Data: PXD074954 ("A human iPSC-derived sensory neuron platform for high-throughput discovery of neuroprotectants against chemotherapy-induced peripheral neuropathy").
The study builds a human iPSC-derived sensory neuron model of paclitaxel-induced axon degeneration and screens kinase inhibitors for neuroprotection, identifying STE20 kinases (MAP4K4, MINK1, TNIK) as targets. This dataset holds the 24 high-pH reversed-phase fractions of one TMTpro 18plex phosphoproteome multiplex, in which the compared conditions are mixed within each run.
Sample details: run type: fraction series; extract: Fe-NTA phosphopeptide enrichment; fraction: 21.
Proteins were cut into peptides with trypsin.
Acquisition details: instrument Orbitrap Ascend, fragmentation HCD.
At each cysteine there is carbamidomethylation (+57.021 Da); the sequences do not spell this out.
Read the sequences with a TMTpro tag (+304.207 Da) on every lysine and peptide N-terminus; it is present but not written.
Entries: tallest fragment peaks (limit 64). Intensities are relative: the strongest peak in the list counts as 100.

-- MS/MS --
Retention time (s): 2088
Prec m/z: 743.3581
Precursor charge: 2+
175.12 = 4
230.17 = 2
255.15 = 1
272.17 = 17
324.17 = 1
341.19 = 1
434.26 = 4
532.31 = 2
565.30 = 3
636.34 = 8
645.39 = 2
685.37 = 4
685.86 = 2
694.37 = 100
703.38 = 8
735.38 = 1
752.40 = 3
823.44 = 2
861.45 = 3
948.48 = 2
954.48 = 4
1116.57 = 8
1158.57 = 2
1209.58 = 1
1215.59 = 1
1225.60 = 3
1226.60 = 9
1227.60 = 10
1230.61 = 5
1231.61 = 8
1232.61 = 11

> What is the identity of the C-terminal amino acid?
Arginine (R).

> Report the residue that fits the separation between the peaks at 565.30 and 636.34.
The distance between the peaks is 71.04, which fits the residue mass of alanine (A), 71.04.

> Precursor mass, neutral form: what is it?
1484.702 Da; that is (m/z − 1.00728) times 2.

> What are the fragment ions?
y1 175.12, y2-NH3 255.15, y2 272.17, y3-H3PO4 341.19, b1 434.26, b2 565.30, b3 636.34, prec-H3PO4^2 694.37, y7-H3PO4 752.40, y8-H3PO4 823.44, b5 861.45, b6 948.48, y9-H3PO4 954.48, b8-H3PO4 1116.57

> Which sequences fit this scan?
EMAPQSVS[Phospho]PR - firm

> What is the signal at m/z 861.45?
Identity of m/z 861.45: b5 - the first 5 residues (EMAPQ), charge 1+.

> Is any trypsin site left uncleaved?
Count: 0.

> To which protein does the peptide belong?
Prospero homeobox protein 1 (PROX1, Q92786), residues 192 to 201.